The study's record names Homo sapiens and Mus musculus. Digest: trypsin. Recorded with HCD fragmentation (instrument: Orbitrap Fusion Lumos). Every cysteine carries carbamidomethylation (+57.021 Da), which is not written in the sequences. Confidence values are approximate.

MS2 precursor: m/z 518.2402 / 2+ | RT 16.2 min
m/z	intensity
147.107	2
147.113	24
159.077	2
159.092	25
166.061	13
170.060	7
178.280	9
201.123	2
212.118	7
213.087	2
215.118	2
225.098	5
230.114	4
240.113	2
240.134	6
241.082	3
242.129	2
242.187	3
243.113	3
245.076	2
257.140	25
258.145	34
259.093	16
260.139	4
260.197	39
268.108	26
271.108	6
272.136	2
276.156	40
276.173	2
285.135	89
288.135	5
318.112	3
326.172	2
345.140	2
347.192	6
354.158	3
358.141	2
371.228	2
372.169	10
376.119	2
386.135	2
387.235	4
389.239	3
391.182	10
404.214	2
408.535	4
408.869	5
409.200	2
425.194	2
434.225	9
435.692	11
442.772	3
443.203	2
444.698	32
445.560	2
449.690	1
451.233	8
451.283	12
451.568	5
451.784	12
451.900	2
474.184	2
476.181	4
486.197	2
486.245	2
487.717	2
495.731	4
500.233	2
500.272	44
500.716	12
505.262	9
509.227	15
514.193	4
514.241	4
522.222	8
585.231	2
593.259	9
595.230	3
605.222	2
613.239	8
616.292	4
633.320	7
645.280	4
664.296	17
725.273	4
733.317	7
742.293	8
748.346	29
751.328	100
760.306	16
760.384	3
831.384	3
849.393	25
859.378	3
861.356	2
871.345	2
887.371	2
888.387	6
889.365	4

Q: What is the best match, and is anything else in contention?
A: {"WTDQASAEK": "confident, 99%"}

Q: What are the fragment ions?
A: 147.113 y1; 159.092 imm W; 230.114 int. ASA; 258.145 y2-H2O; 260.139 a2; 276.156 y2; 288.135 b2; 345.140 int. TDQ; 347.192 y3; 434.225 y4; 505.262 y5; 514.193 b4-NH3; 585.231 b5-NH3; 616.292 y6-NH3; 633.320 y6; 748.346 y7; 831.384 y8-H2O; 849.393 y8; 889.365 b8
Looks chimeric with: FHSAAMDEK (2+), giving 285.135 b2; 372.169 b3; 391.182 y3; 443.203 b4; 514.241 b5; 522.222 y4; 593.259 y5; 645.280 b6; 664.296 y6; 751.328 y7; 760.306 b7; 888.387 y8